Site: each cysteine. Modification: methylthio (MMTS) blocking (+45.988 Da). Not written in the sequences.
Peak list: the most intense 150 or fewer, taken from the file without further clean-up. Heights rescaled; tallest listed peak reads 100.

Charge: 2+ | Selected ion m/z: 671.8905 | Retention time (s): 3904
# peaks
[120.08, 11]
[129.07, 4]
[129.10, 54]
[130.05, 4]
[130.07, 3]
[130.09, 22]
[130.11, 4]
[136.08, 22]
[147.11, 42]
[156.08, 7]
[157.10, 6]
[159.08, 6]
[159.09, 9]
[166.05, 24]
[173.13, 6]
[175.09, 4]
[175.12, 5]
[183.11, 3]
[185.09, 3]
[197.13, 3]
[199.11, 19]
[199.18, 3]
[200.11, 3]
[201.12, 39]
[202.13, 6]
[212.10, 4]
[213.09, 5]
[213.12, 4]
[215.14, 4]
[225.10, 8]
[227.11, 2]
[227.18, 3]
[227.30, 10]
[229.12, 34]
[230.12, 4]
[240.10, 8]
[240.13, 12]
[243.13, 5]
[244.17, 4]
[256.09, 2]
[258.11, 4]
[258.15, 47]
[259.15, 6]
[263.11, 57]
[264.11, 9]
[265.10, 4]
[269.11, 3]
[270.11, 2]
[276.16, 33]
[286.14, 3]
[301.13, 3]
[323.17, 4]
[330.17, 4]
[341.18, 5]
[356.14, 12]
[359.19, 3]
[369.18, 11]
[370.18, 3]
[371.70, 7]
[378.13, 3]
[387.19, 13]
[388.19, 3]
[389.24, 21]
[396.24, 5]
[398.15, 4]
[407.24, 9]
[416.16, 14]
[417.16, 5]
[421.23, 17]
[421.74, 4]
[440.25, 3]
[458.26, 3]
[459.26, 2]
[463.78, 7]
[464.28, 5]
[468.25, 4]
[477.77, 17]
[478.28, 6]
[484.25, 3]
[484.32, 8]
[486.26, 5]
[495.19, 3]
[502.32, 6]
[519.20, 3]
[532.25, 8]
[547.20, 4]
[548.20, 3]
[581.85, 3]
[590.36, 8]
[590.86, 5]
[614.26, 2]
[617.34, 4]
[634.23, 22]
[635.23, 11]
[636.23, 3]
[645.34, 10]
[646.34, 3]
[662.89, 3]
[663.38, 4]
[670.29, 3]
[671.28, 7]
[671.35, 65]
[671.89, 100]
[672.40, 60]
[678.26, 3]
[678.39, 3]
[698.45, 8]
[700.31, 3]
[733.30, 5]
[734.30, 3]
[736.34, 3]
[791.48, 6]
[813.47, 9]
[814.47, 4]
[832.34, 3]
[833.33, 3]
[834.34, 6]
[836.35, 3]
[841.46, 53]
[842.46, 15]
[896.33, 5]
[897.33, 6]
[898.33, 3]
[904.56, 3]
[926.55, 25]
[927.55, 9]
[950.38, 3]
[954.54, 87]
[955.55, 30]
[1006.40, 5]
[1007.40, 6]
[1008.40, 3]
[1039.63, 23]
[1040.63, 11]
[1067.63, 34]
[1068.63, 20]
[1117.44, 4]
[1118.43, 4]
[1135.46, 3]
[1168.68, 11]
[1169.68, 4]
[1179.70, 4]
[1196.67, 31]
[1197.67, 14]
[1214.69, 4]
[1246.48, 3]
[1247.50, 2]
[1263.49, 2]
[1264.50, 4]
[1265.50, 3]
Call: YPDRIPVIIEK - 0.99
Elemental formula: C63H103N15O17
Calculated mass: 1341.7656 Da
Precursor error: +0.6 ppm
Explained intensity: 54%
Cleavages seen: 9 of 10
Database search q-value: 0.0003
Protein's organism: Arabidopsis thaliana
Peak assignments:
ion	m/z
y1	147.11
y2	276.16
y3	389.24
y4	502.32
y6	698.45
y8²⁺	484.32
y10	1179.70
y10²⁺	590.36
b4	532.25
b5	645.34
b5²⁺	323.17
b6²⁺	371.70
b7	841.46
b7²⁺	421.23
b8	954.54
b8²⁺	477.77
b9	1067.63
b10	1196.67
y1-H2O	129.10
y1-NH3	130.09
y2-H2O	258.15
y10-NH3²⁺	581.85
a5	617.34
a7	813.47
a8	926.55
a9	1039.63
a10	1168.68
precursor-H2O²⁺	662.89
precursor-NH3²⁺	663.38
precursor²⁺	671.89
internal PD-CO	185.09
internal PV	197.13
internal II-CO	199.18
internal PD	213.09
internal IE-CO	215.14
internal II	227.18
internal IE	243.13
internal PDRIPV	678.39
Imm-Y	136.08
y2-H2O iso1	259.15
b7²⁺ iso1	421.74
b8²⁺ iso1	478.28
y10²⁺ iso1	590.86
b5 iso1	646.34
a7 iso1	814.47
b7 iso1	842.46
a8 iso1	927.55
b8 iso1	955.55
a9 iso1	1040.63
b9 iso1	1068.63
a10 iso1	1169.68
b10 iso1	1197.67

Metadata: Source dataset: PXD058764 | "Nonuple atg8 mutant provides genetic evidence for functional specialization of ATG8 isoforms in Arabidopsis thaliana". The sample was prepared from Arabidopsis thaliana. The sample: strain: Col-0; material: seedlings, 7-day-old; extract: streptavidin pull-down of biotinylated proteins, on-bead trypsin digest. The digestion used trypsin. The peptide ions were fragmented by HCD; the mass spectrometer was Orbitrap Exploris 480.